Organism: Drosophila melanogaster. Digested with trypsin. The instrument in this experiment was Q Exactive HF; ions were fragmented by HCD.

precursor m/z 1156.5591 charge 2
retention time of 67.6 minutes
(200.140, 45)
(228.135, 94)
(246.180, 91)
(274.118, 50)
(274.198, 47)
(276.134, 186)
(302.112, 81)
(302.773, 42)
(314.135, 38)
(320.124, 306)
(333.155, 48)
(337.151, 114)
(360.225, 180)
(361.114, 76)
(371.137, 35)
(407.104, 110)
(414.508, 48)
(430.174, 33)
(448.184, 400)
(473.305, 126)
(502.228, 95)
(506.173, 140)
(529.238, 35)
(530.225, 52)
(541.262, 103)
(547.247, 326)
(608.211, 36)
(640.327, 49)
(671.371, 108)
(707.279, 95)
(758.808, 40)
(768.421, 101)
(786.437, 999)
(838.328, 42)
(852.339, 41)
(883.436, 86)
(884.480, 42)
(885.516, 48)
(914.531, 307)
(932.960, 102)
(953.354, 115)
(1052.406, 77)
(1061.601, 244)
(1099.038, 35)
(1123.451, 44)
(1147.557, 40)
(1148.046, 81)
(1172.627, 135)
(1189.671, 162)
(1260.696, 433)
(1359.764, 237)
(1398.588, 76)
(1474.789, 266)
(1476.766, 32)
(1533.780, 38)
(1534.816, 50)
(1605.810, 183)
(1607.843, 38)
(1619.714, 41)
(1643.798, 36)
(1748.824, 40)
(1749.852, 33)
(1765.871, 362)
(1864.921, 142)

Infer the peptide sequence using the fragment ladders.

The precursor sits at m/z 1156.5591 with charge 2+, so the neutral mass is 2311.104 Da.

Here is the y series, read from the C-terminus and starting from water plus a proton (19.018):
y2 246.180: +227.162 = a mass that would fit K + V
y3 360.225: +114.045 = N
y4 473.305: +113.080 = L/I
y(n) 786.437: +313.132 = an unread stretch
y(n) 914.531: +128.094 = K
y(n) 1061.601: +147.070 = F
y(n) 1189.671: +128.070 = Q
y(n) 1260.696: +71.025 = A
y(n) 1359.764: +99.068 = V
y(n) 1474.789: +115.025 = D
y(n) 1605.810: +131.021 = M
y(n) 1864.921: +259.111 = a mass that would fit C(+57.02) + V, or M + Q
From the final y ion to the whole peptide (MH+): 447.19 = an unread stretch

b series | from N-terminus | start H+ (1.007):
b(n) 320.124: +319.117 = an unread stretch
b(n) 448.184: +128.060 = Q
b(n) 547.247: +99.063 = V
b(n) 707.279: +160.032 = C(+57.02)
b(n) 838.328: +131.049 = M
b(n) 953.354: +115.026 = D
b(n) 1052.406: +99.052 = V
b(n) 1123.451: +71.045 = A
b(n) 1398.588: +275.137 = a mass that would fit F + Q, or K + M(+15.99)

These singly charged ions give only part of the sequence: (319.117 Da)QVC[Carbamidomethyl]MDVAQFK(313.132 Da)LN(227.162 Da). Mass does not tell L from I, so L stands for either.

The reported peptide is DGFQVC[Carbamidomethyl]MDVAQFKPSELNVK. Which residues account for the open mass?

319.117 Da is DGF, whose residues add up to 319.117.
313.132 Da is PSE, whose residues add up to 313.127.
227.162 Da is VK, whose residues add up to 227.163.
The peptide's calculated mass is 2311.098 Da.

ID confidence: confident, 99%
Interpreted peaks:
  246.180 y2
  360.225 y3
  473.305 y4
  786.437 y7
  914.531 y8
  1061.601 y9
  1189.671 y10
  1260.696 y11
  1359.764 y12
  1474.789 y13
  1605.810 y14
  1765.871 y15
  883.436 y15++
  1864.921 y16
  932.960 y16++
  1099.038 y19++
  320.124 b3
  448.184 b4
  547.247 b5
  707.279 b6
  838.328 b7
  953.354 b8
  1052.406 b9
  1123.451 b10
  1398.588 b12
  671.371 y6-H2O
  768.421 y7-H2O
  1172.627 y10-NH3
  1748.824 y15-NH3
  302.112 b3-H2O
  430.174 b4-H2O
  529.238 b5-H2O
  530.225 b5-NH3
  1147.557 prec-H2O++
  1148.046 prec-NH3++
  200.140 internal QV-CO
  228.135 internal QV
  276.134 internal FQ
  314.135 internal PSE
  333.155 internal GFQ
  407.104 internal C[Carbamidomethyl]MD
  506.173 internal VC[Carbamidomethyl]MD
  541.262 internal PSELN
  640.327 internal PSELNV